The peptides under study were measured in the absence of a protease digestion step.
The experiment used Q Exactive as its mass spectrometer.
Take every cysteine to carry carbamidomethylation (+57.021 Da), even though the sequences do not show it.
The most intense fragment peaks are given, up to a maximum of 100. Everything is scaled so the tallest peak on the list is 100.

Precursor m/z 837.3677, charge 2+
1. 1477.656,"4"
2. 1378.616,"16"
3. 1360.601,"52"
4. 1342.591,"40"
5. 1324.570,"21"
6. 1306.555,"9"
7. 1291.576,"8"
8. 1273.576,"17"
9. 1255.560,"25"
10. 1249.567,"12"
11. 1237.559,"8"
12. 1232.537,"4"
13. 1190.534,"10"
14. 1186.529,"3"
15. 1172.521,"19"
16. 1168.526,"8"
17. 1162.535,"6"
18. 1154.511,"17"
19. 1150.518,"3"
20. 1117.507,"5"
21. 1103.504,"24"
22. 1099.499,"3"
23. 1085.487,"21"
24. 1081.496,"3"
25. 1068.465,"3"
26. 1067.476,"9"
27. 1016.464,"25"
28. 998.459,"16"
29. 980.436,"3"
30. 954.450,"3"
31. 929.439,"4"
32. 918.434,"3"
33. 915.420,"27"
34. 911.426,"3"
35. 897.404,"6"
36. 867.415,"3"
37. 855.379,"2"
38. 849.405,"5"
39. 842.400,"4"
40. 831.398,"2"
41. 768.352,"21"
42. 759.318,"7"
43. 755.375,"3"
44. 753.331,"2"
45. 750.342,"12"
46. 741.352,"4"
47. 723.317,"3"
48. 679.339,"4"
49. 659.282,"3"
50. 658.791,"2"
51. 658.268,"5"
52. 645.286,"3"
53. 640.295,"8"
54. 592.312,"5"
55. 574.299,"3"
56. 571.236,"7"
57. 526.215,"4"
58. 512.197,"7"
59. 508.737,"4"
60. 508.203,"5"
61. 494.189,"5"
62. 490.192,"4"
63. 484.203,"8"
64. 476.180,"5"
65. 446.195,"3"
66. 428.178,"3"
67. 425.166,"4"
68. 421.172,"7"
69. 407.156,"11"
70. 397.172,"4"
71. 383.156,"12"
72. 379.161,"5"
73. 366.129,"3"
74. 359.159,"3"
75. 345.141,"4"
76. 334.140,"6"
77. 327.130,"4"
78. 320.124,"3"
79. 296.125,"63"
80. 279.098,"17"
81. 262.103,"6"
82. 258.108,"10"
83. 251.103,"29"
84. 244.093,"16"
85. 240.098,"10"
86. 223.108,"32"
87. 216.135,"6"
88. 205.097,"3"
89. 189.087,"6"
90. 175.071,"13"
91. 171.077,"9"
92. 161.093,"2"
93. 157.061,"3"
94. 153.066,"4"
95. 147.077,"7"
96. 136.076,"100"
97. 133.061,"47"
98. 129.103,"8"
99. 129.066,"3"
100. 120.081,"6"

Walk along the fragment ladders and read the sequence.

The precursor ion (m/z 837.3677, charge 2+) has a neutral mass of 1672.721 Da.

Stepping through the y ions from the C-terminus, beginning from water plus a proton (19.018):
y1 133.061: +114.043 = N
y2 296.125: +163.064 = Y
y3 383.156: +87.031 = S
y4 484.203: +101.047 = T
y5 571.236: +87.033 = S
y6 658.268: +87.032 = S
y7 759.318: +101.050 = T
y(n) 1162.535: +403.217 = a gap that this step does not resolve
y(n) 1249.567: +87.032 = S
Last y ion to whole peptide (MH+): 424.16 = a gap that this step does not resolve

Starting from a proton (1.007), the b series reads from the N-terminus:
b2 175.071: +174.064 = maybe S + S
b3 262.103: +87.032 = S
b4 425.166: +163.063 = Y
b5 512.197: +87.031 = S
b6 640.295: +128.098 = K
b7 768.352: +128.057 = Q
b8 915.420: +147.068 = F
b9 1016.464: +101.044 = T
b10 1103.504: +87.040 = S
b11 1190.534: +87.030 = S
b12 1291.576: +101.042 = T
b13 1378.616: +87.040 = S
How far from the last b ion to MH+ minus water? 277.10 = perhaps N + Y (order unknown)

These singly charged ions give only part of the sequence: {174.064}SYSKQFTSSTSYN.

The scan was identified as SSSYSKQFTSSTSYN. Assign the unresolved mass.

174.064: SS, 174.064 by calculation
Peptide mass: 1672.722 Da (calculated).

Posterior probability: 99%
What each peak is: 133.06 is y1, 296.13 is y2, 383.16 is y3, 484.20 is y4, 571.24 is y5, 658.27 is y6, 759.32 is y7, 1162.54 is y10, 1249.57 is y11, 750.34 is y13 2+, 175.07 is b2, 262.10 is b3, 425.17 is b4, 512.20 is b5, 640.30 is b6, 768.35 is b7, 915.42 is b8, 1016.46 is b9, 508.74 is b9 2+, 1103.50 is b10, 1190.53 is b11, 1291.58 is b12, 1378.62 is b13, 279.10 is y2-NH3, 366.13 is y3-NH3, 1232.54 is y11-NH3, 157.06 is b2-H2O, 244.09 is b3-H2O, 407.16 is b4-H2O, 494.19 is b5-H2O, 897.40 is b8-H2O, 998.46 is b9-H2O, 1085.49 is b10-H2O, 1172.52 is b11-H2O, 1273.58 is b12-H2O, 1360.60 is b13-H2O, 147.08 is a2, 397.17 is a4, 161.09 is internal TS-CO, 171.08 is internal TS-H2O, 189.09 is internal TS, 216.14 is internal SK, 223.11 is internal SY-CO, 251.10 is internal SY, 120.08 is imm F, 136.08 is imm Y